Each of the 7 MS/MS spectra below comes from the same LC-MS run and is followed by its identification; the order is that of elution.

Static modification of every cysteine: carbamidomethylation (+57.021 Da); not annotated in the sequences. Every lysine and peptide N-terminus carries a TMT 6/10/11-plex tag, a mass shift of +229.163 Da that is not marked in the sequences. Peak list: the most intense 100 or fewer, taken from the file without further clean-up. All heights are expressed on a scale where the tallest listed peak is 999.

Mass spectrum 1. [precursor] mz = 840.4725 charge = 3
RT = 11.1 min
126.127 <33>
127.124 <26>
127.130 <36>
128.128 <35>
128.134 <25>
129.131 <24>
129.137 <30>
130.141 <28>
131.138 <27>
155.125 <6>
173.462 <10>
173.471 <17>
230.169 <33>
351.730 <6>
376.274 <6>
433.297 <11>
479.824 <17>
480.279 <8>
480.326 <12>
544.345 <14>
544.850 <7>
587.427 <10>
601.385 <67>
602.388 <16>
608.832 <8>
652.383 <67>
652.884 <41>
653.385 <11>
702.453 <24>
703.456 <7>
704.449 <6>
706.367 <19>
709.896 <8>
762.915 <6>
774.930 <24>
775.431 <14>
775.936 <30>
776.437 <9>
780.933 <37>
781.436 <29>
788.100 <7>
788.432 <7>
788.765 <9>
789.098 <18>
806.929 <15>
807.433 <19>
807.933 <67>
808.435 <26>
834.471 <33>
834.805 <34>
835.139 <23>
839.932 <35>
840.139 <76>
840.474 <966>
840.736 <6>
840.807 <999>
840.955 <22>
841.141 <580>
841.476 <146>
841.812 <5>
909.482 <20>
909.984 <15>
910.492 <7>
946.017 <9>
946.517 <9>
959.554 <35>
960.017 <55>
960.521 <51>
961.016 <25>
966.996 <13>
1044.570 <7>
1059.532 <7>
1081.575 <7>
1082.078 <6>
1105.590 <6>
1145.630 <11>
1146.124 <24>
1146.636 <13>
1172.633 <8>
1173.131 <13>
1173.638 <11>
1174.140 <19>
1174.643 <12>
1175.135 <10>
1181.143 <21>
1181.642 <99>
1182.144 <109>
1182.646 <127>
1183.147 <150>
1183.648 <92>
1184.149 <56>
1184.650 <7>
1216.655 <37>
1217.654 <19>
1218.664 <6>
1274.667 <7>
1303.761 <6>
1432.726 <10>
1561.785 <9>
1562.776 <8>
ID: KDAADAADSEEKPAGK (0.99)
Error: -3.7 ppm
Intensity explained: 74%
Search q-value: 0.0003
From protein: Uncharacterized protein (CTHT_0021640, G0S3L0)
Neutral mass: 2518.396 Da
Order taken from the database: A3-D5, S9-E10, P13-A14
Ions assigned: [(840.81, "precursor+++ M+1"), (840.47, "precursor+++"), (841.14, "precursor+++ M+2"), (841.48, "precursor+++ M+3"), (652.38, "y8++"), (601.39, "y4"), (960.02, "b12++"), (960.52, "b12++ M+1"), (652.88, "y8++ M+1"), (1216.66, "b8"), (780.93, "y11++"), (127.13, "tag reporter"), (128.13, "tag reporter"), (959.55, "b5"), (834.81, "precursor-H2O+++ M+1"), (230.17, "tag ion"), (834.47, "precursor-H2O+++"), (126.13, "tag reporter"), (129.14, "tag reporter"), (781.44, "y11++ M+1"), (130.14, "tag reporter"), (131.14, "tag reporter"), (127.12, "tag reporter"), (128.13, "tag reporter"), (961.02, "b12++ M+2"), (702.45, "b2"), (129.13, "tag reporter"), (835.14, "precursor-H2O+++ M+2"), (909.48, "y14++"), (1217.65, "b8 M+1"), (479.82, "y5++"), (602.39, "y4 M+1"), (909.98, "y14++ M+1"), (544.35, "y6++"), (967.00, "y15++"), (480.33, "y5++ M+1"), (433.30, "y2"), (653.39, "y8++ M+2"), (587.43, "b1"), (1432.73, "b10"), (608.83, "b8++"), (709.90, "y9++"), (480.28, "b5++"), (910.49, "y14++ M+2"), (544.85, "y6++ M+1"), (703.46, "b2 M+1"), (1218.66, "b8 M+2"), (376.27, "y1"), (351.73, "b2++"), (1303.76, "y8")]

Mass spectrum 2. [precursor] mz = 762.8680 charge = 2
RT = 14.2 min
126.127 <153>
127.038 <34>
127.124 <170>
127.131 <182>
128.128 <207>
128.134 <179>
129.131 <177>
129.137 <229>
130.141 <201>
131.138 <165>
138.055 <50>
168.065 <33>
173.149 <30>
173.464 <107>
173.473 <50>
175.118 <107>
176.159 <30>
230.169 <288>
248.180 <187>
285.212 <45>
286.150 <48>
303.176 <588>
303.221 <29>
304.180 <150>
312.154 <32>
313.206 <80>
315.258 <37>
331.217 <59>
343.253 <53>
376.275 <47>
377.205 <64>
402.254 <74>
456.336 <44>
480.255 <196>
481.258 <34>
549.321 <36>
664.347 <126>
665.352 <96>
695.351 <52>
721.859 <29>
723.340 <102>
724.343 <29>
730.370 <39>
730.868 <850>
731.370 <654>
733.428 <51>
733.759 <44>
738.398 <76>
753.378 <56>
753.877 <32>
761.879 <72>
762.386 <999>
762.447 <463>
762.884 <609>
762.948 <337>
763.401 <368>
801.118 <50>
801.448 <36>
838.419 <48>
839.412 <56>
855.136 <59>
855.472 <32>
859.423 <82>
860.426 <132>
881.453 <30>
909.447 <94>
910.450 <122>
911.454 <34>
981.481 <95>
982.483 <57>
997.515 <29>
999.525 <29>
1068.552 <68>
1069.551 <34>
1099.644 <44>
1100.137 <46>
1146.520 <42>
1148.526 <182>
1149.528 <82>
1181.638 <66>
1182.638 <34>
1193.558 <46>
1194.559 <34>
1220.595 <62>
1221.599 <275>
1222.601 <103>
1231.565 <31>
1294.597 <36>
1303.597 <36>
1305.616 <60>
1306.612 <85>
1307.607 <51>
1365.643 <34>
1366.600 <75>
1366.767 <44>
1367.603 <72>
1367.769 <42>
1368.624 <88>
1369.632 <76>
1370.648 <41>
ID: M(ox)PNVDQDTGFR (0.90)
Error: -1.8 ppm
Intensity explained: 37%
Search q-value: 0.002
From protein: Putative molybdenum ion binding protein (CTHT_0033010, G0S5H8)
Neutral mass: 1523.721 Da
Order taken from the database: P2-D5, Q6-D7, G9-F10
Ions assigned: [(730.87, "precursor-CH4SO++"), (731.37, "precursor-CH4SO++ M+1"), (230.17, "tag ion"), (129.14, "tag reporter"), (128.13, "tag reporter"), (130.14, "tag reporter"), (480.26, "y4"), (1148.53, "y10"), (127.13, "tag reporter"), (128.13, "tag reporter"), (129.13, "tag reporter"), (127.12, "tag reporter"), (131.14, "tag reporter"), (126.13, "tag reporter"), (175.12, "y1"), (723.34, "y6"), (981.48, "b7-CH4SO"), (1149.53, "y10 M+1"), (738.40, "b5-CH4SO"), (377.21, "b1"), (982.48, "b7-CH4SO M+1"), (1146.52, "b8"), (481.26, "y4 M+1"), (724.34, "y6 M+1")]
Probably mixed in: TAFDSSAPVDQR/2 at m/z 761.89, with y2 303.18, b2 402.25, b3 549.32, b4 664.35, y8 859.42, b7 909.45, b10 1220.60

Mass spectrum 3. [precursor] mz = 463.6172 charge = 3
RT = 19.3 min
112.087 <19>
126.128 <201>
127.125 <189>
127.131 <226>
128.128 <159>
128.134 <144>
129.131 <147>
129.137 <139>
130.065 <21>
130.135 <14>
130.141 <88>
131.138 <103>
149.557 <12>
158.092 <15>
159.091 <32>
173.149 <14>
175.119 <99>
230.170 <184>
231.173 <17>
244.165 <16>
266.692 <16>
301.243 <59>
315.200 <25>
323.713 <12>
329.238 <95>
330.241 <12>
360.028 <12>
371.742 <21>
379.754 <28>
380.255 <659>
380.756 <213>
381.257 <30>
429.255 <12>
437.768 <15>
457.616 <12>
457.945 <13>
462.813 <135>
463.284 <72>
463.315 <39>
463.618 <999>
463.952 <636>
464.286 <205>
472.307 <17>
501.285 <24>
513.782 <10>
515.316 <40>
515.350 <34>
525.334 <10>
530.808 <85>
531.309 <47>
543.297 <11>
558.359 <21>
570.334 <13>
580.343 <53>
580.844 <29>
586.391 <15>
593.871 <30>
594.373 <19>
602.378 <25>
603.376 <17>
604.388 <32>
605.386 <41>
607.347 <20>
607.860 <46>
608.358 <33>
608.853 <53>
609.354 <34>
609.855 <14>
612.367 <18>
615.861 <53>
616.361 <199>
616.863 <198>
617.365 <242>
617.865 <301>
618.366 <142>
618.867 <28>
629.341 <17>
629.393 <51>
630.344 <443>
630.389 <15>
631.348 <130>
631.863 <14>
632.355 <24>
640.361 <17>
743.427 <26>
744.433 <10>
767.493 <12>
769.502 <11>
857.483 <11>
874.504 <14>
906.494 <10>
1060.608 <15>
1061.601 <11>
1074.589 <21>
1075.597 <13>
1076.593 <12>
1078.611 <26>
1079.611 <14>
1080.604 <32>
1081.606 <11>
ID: VWDLNKR (0.99)
Error: -3.2 ppm
Intensity explained: 71%
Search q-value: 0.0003
From protein: Coatomer subunit alpha (CTHT_0049000, G0SB59)
Neutral mass: 1387.830 Da
Order taken from the database: none
Ions assigned: [(463.62, "precursor+++"), (380.26, "y4++"), (463.95, "precursor+++ M+1"), (630.34, "b3"), (127.13, "tag reporter"), (380.76, "y4++ M+1"), (464.29, "precursor+++ M+2"), (126.13, "tag reporter"), (127.13, "tag reporter"), (230.17, "tag ion"), (128.13, "tag reporter"), (129.13, "tag reporter"), (128.13, "tag reporter"), (129.14, "tag reporter"), (631.35, "b3 M+1"), (131.14, "tag reporter"), (175.12, "y1"), (329.24, "b1"), (130.14, "tag reporter"), (530.81, "y6++"), (301.24, "a1"), (629.39, "y3-NH3"), (531.31, "y6++ M+1"), (515.32, "b2"), (515.35, "y2-NH3"), (159.09, "immonium W"), (381.26, "y4++ M+2"), (743.43, "b4"), (315.20, "y3-NH3++"), (632.36, "b3 M+2"), (371.74, "y4-NH3++"), (112.09, "immonium R-NH3"), (231.17, "tag ion M+1"), (472.31, "int. NK"), (266.69, "y2++"), (437.77, "y5++"), (1060.61, "y6"), (158.09, "y1-NH3"), (130.14, "tag reporter"), (457.95, "precursor-NH3+++"), (457.62, "precursor-H2O+++"), (330.24, "b1 M+1"), (323.71, "y3++"), (429.26, "y5-NH3++"), (744.43, "b4 M+1")]

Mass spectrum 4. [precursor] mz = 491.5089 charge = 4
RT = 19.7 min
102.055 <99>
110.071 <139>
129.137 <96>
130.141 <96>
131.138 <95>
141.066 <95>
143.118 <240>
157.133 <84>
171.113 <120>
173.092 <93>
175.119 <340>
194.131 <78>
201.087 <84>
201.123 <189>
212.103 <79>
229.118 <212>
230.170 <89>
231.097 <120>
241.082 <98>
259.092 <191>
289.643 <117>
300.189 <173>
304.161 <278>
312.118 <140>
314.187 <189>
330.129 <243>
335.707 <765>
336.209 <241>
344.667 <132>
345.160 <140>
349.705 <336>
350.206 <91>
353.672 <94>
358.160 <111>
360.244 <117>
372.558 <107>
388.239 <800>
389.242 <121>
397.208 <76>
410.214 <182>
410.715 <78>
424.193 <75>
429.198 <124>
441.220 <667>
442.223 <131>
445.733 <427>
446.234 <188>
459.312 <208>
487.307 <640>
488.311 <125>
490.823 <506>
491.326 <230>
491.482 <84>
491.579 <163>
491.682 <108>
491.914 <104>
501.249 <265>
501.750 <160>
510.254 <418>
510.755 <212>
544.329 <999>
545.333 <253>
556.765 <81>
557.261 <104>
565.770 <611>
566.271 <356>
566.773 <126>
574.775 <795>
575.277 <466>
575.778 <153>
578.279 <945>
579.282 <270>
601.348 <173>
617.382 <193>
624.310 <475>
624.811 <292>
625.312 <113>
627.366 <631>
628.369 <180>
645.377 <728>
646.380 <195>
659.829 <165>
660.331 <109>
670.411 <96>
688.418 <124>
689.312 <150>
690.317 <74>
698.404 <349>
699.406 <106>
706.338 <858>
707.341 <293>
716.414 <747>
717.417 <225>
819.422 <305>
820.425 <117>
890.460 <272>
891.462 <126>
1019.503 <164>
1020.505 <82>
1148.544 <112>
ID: GTVGTAVEEAIQHHER (0.99)
Error: -2.9 ppm
Intensity explained: 84%
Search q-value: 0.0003
From protein: Uncharacterized protein (CTHT_0011220, G0S0U0)
Neutral mass: 1962.006 Da
Order taken from the database: G1-T2
Ions assigned: [(544.33, "b4"), (578.28, "y4"), (706.34, "y5"), (388.24, "b2"), (574.78, "y9++"), (716.41, "b6"), (645.38, "b5"), (441.22, "y3"), (487.31, "b3"), (627.37, "b5-H2O"), (565.77, "y9-H2O++"), (624.31, "y10++"), (575.28, "y9++ M+1"), (445.73, "y7++"), (510.25, "y8++"), (566.27, "y9-H2O++ M+1"), (698.40, "b6-H2O"), (175.12, "y1"), (819.42, "y6"), (707.34, "y5 M+1"), (624.81, "y10++ M+1"), (304.16, "y2"), (890.46, "y7"), (579.28, "y4 M+1"), (501.25, "y8-H2O++"), (545.33, "b4 M+1"), (330.13, "int. EEA"), (143.12, "int. AV-CO"), (717.42, "b6 M+1"), (229.12, "int. VE"), (510.76, "y8++ M+1"), (459.31, "a3"), (646.38, "b5 M+1"), (617.38, "a5"), (259.09, "int. EE"), (201.12, "int. TV"), (446.23, "y7++ M+1"), (410.21, "y6++"), (628.37, "b5-H2O M+1"), (659.83, "y11++"), (1019.50, "y8"), (501.75, "y8-H2O++ M+1"), (575.78, "y9++ M+2"), (689.31, "y5-NH3"), (312.12, "int. EEA-H2O"), (345.16, "y5-NH3++"), (110.07, "immonium H"), (344.67, "y5-H2O++"), (442.22, "y3 M+1"), (566.77, "y9-H2O++ M+2"), (891.46, "y7 M+1"), (488.31, "b3 M+1"), (429.20, "int. AVEE"), (688.42, "a6"), (389.24, "b2 M+1"), (171.11, "int. AV"), (231.10, "int. EE-CO"), (360.24, "a2"), (289.64, "y4++"), (820.43, "y6 M+1"), (625.31, "y10++ M+2"), (1148.54, "y9"), (358.16, "int. VEE"), (660.33, "y11++ M+1"), (699.41, "b6-H2O M+1"), (102.06, "immonium E"), (241.08, "int. EE-H2O"), (129.14, "tag reporter"), (130.14, "tag reporter"), (131.14, "tag reporter"), (353.67, "y5++"), (173.09, "int. TA"), (230.17, "tag ion"), (201.09, "int. EA"), (1020.51, "y8 M+1"), (410.72, "y6++ M+1"), (424.19, "y3-NH3"), (690.32, "y5-NH3 M+1")]

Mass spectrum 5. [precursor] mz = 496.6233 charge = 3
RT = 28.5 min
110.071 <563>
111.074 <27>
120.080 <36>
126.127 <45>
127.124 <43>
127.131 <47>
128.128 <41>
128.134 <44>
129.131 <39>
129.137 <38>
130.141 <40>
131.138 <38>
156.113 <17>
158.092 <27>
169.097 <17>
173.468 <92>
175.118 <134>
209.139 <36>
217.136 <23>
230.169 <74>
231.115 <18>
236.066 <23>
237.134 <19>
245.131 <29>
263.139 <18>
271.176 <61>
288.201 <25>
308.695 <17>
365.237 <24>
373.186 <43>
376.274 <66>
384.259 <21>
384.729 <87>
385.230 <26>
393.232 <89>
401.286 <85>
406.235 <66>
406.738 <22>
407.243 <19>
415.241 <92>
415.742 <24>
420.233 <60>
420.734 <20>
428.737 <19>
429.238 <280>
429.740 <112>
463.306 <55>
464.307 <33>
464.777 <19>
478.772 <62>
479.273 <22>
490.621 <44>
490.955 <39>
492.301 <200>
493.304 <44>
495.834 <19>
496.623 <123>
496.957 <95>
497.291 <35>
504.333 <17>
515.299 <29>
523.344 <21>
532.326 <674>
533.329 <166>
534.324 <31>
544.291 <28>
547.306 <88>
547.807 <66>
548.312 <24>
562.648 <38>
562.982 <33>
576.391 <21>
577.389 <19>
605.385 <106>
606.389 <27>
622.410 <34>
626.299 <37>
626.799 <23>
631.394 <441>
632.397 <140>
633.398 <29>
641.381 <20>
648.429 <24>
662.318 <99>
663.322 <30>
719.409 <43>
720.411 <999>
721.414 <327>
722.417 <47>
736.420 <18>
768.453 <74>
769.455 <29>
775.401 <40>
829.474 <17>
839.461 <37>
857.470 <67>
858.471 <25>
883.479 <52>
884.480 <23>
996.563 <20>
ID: YVLDHVMLLR (0.99)
Error: -3.5 ppm
Intensity explained: 81%
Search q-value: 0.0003
From protein: MIOS-like alpha-solenoid domain-containing protein (CTHT_0025440, G0S5Z2)
Neutral mass: 1486.848 Da
Order taken from the database: none
Ions assigned: [(720.41, "b4"), (532.33, "y4"), (110.07, "immonium H"), (631.39, "y5"), (721.41, "b4 M+1"), (429.24, "b5++"), (492.30, "b2"), (533.33, "y4 M+1"), (632.40, "y5 M+1"), (175.12, "y1"), (496.62, "precursor+++"), (429.74, "b5++ M+1"), (605.39, "b3"), (496.96, "precursor+++ M+1"), (393.23, "b1"), (384.73, "y6++"), (401.29, "y3"), (768.45, "y6"), (230.17, "tag ion"), (857.47, "b5"), (478.77, "b6++"), (271.18, "y2-NH3"), (420.23, "b5-H2O++"), (883.48, "y7"), (127.13, "tag reporter"), (722.42, "b4 M+2"), (126.13, "tag reporter"), (493.30, "b2 M+1"), (128.13, "tag reporter"), (490.62, "precursor-H2O+++"), (127.12, "tag reporter"), (128.13, "tag reporter"), (130.14, "tag reporter"), (490.96, "precursor-H2O+++ M+1"), (129.13, "tag reporter"), (129.14, "tag reporter"), (131.14, "tag reporter"), (839.46, "b5-H2O"), (209.14, "int. HV-CO"), (497.29, "precursor+++ M+2"), (633.40, "y5 M+2"), (245.13, "int. ML"), (769.46, "y6 M+1"), (515.30, "y4-NH3"), (544.29, "b7++"), (158.09, "y1-NH3"), (111.07, "immonium H M+1"), (606.39, "b3 M+1"), (385.23, "y6++ M+1"), (288.20, "y2"), (858.47, "b5 M+1"), (365.24, "a1"), (217.14, "int. ML-CO"), (884.48, "y7 M+1"), (479.27, "b6++ M+1"), (384.26, "y3-NH3"), (996.56, "y8"), (420.73, "b5-H2O++ M+1"), (237.13, "int. HV"), (231.12, "int. VM"), (829.47, "a5")]

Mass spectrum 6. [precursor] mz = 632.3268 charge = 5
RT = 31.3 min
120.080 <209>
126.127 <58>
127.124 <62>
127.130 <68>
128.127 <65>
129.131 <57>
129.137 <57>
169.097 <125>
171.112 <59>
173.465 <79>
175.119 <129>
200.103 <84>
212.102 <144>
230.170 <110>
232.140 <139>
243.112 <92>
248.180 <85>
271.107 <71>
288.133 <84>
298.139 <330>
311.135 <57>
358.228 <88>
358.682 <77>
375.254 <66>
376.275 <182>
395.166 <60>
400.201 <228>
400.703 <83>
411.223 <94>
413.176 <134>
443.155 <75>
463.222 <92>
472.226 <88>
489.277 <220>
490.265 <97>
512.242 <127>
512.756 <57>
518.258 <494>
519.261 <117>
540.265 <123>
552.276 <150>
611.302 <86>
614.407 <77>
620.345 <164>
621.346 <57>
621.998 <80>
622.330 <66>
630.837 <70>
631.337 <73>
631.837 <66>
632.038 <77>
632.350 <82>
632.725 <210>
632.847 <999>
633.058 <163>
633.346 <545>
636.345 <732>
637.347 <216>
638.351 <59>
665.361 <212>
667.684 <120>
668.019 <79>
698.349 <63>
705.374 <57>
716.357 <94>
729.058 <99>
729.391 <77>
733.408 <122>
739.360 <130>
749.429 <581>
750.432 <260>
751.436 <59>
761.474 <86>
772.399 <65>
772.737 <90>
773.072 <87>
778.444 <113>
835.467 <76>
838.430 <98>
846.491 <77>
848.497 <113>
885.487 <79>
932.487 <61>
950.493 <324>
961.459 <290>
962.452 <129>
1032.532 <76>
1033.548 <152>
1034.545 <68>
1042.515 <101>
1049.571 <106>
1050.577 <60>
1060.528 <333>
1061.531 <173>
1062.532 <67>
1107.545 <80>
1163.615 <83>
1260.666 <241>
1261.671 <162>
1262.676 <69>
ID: GACPTTSGVPAEIEAQVPNSNVIFSNIR (0.99)
Error: -3.2 ppm
Intensity explained: 47%
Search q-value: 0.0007
From protein: Glucanase (CTHT_0031000, G0S477)
Neutral mass: 3156.598 Da
Order taken from the database: G1-A2, P4-T5, T6-G8, P10-V17, S20-N21, S25-I27
Ions assigned: [(636.35, "y5"), (749.43, "y6"), (518.26, "b3"), (1060.53, "b9"), (298.14, "int. PAE"), (961.46, "b8"), (750.43, "y6 M+1"), (1260.67, "y11"), (489.28, "y4"), (637.35, "y5 M+1"), (120.08, "immonium F"), (1061.53, "b9 M+1"), (1261.67, "y11 M+1"), (413.18, "int. PNSN"), (175.12, "y1"), (512.24, "int. PNSNV"), (540.27, "int. PAEIE"), (519.26, "b3 M+1"), (848.50, "y7"), (230.17, "tag ion"), (1049.57, "y9"), (1042.52, "b9-H2O"), (490.27, "a3"), (716.36, "b5"), (411.22, "int. PAEI"), (358.23, "b2"), (611.30, "int. PAEIEA"), (1163.62, "y10"), (1032.53, "a9"), (1262.68, "y11 M+2"), (127.13, "tag reporter"), (1062.53, "b9 M+2"), (128.13, "tag reporter"), (698.35, "b5-H2O"), (127.12, "tag reporter"), (1050.58, "y9 M+1"), (751.44, "y6 M+2"), (638.35, "y5 M+2"), (126.13, "tag reporter"), (129.14, "tag reporter"), (129.13, "tag reporter")]

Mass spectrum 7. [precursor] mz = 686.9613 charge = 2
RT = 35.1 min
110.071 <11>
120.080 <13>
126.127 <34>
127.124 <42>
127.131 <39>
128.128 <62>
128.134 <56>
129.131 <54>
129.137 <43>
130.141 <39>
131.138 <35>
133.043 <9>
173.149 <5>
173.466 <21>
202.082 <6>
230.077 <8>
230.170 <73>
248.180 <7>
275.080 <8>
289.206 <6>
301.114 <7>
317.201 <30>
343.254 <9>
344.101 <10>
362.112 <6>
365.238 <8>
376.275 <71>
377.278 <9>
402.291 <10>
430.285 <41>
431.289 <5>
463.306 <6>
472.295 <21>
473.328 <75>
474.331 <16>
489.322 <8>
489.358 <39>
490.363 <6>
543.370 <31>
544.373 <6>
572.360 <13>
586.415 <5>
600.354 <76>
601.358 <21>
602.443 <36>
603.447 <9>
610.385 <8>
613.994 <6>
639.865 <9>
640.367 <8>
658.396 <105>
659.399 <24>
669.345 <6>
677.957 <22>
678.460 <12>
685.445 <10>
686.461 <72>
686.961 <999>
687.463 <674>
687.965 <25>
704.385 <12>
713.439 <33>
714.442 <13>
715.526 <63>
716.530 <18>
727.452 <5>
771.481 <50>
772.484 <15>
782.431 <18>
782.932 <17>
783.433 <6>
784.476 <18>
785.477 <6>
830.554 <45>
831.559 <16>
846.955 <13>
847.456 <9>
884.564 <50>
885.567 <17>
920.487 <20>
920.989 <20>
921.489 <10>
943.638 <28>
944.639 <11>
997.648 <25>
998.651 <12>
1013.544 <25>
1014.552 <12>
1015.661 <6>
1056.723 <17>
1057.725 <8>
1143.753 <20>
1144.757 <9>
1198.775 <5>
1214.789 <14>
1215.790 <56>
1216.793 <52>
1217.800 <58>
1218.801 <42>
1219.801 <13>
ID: SLIDILLK (0.99)
Error: -1.9 ppm
Intensity explained: 75%
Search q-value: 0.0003
From protein: Ribosomal protein L19 (CTHT_0047080, G0S9T3)
Neutral mass: 1371.908 Da
Order taken from the database: none
Ions assigned: [(686.96, "precursor++"), (687.46, "precursor++ M+1"), (658.40, "b4"), (230.17, "tag ion"), (376.28, "y1"), (715.53, "y4"), (128.13, "tag reporter"), (128.13, "tag reporter"), (129.13, "tag reporter"), (884.56, "b6"), (771.48, "b5"), (830.55, "y5"), (129.14, "tag reporter"), (127.12, "tag reporter"), (430.29, "b2"), (130.14, "tag reporter"), (127.13, "tag reporter"), (489.36, "y2"), (602.44, "y3"), (131.14, "tag reporter"), (126.13, "tag reporter"), (543.37, "b3"), (317.20, "b1"), (943.64, "y6"), (997.65, "b7"), (687.97, "precursor++ M+2"), (659.40, "b4 M+1"), (677.96, "precursor-H2O++"), (716.53, "y4 M+1"), (885.57, "b6 M+1"), (1056.72, "y7"), (831.56, "y5 M+1"), (772.48, "b5 M+1"), (678.46, "precursor-H2O++ M+1"), (998.65, "b7 M+1"), (944.64, "y6 M+1"), (402.29, "a2"), (377.28, "y1 M+1"), (603.45, "y3 M+1"), (1057.73, "y7 M+1"), (490.36, "y2 M+1"), (289.21, "a1"), (544.37, "b3 M+1"), (431.29, "b2 M+1")]

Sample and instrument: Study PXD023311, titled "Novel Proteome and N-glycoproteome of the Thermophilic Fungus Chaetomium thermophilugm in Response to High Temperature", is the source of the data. Origin (species): Thermochaetoides thermophila. The peptides come from proteins digested with trypsin. Acquired on Q Exactive Plus with HCD.